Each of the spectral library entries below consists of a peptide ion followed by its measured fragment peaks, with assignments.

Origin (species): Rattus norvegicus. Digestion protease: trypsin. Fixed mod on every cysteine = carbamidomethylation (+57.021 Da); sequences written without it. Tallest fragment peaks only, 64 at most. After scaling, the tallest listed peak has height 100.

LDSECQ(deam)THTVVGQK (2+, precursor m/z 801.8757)
101.072 27 Q immonium
102.055 19 E immonium
110.072 47 H immonium
129.102 98 y1-H2O
130.087 72 y1-NH3
147.113 81 y1
158.964 39
183.113 27
186.087 18 GQ internal
189.087 27 SE-CO internal
201.123 43 a2
203.066 23 DS internal
217.082 35 SE internal
229.118 91 b2
239.113 26 TH internal
240.134 19
257.161 16 y2-H2O
258.145 30 y2-NH3
290.080 16 EC internal
297.156 16
298.140 21 b3-H2O
314.098 18
315.166 17 y3-NH3
316.151 31 b3
332.193 100 y3
427.184 14 b4-H2O
431.262 79 y4
442.835 16
530.329 28 y5
579.782 17 y10++
629.235 16
631.377 32 y6
687.819 14 y12++
768.436 40 y7
869.484 31 y8
1055.410 15 b9-H2O
1073.417 16 b9
1158.554 23 y10
Estimated confidence: secure, 99%

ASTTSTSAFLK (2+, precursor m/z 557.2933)
101.071 13
102.055 19
110.072 19
113.071 30
116.071 20
120.081 44 F immonium
127.087 22
129.102 77 y1-H2O
130.086 75 y1-NH3
131.082 49 a2
136.076 100
139.086 11
141.066 16 b2-H2O
141.102 39
143.082 11
143.118 21
147.113 84 y1
157.097 19
158.092 12
159.076 33 b2
161.092 13
169.097 11
171.076 37
175.108 20
175.119 56
181.061 11
185.092 38
189.087 22
193.097 14
198.088 11
199.072 13
213.070 22
213.087 11
224.103 16
226.118 13
242.113 32 b3-H2O
254.113 13
258.145 22
260.197 34 y2
272.124 12
276.155 13
285.156 12
288.203 11
295.104 20
306.144 15 SAF internal
313.114 35
326.183 32
329.146 18
331.125 14
343.209 24
407.266 23 y3
439.220 11
460.247 14
478.301 10 y4
513.315 16
515.330 29
565.339 19 y5
600.347 54
666.383 22 y6
671.383 57
714.415 13
753.414 41 y7
854.460 25 y8
926.494 22
Estimated confidence: secure, 99%

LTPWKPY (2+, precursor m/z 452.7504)
102.055 4
110.072 47
120.081 25
125.071 49
125.107 21
129.102 56
130.065 4
130.086 7
132.081 6
136.076 25 Y immonium
142.123 66
147.113 5
152.107 36
155.118 3
159.092 31 W immonium
167.093 4
169.134 16
170.060 12
171.113 2
181.097 8
182.081 6 y1
187.144 85 a2
195.088 4
200.139 11
204.135 2
209.092 8
215.139 27 b2
226.155 9
237.134 4
239.114 6
256.144 75
260.114 4
270.160 8
279.134 97 y2
284.139 100
298.155 48
315.182 39
322.151 5
322.682 8
345.684 62 y5++
389.218 5 y3-H2O
407.229 29 y3
412.234 20 PWK internal
435.220 9
593.309 11 y4
690.358 4 y5
Estimated confidence: secure, 98%

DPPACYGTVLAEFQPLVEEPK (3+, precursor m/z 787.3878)
101.071 13 Q immonium
102.055 14 E immonium
103.055 5
110.072 11
120.081 100 F immonium
129.102 17 y1-H2O
130.086 9 y1-NH3
133.043 6 C(cam) immonium
136.076 30 Y immonium
147.113 13 y1
157.134 7 LA-CO internal
159.092 7
159.113 5
165.102 11
173.128 5 TV-CO internal
175.119 6
183.113 7 TV-H2O internal
183.149 24 PL-CO internal
185.092 13 a2
185.129 10 LA internal
185.165 8
187.144 6
201.087 14 AE internal
201.123 19 TV internal
211.144 26 PL internal
213.087 10 b2
226.155 6 y2-H2O
229.118 11 VE internal
231.113 10
244.165 42 y2
249.123 5
259.092 5 EE internal
259.108 8
266.150 6 PPA internal
276.134 14 FQ internal
298.140 8
310.140 5 b3
310.213 9 PLV internal
329.127 6 PAC internal
346.184 6
355.197 21 y3-H2O
358.161 8 VEE internal
373.208 5 y3
381.175 5 b4
393.250 8
406.232 6 y7++
421.244 5
426.181 6 PPAC internal
439.255 10 PLVE internal
484.241 5 y4-H2O
502.252 12 y4
540.304 5
568.297 18 PLVEE internal
601.319 12 y5
704.269 5 b6
714.405 5 y6
811.456 42 y7
844.329 13 b8-H2O
862.340 17 b8
922.490 7 y8-NH3
943.399 13 b9-H2O
961.407 27 b9
1074.487 10 b10
1145.528 6 b11
Estimated confidence: secure, 99%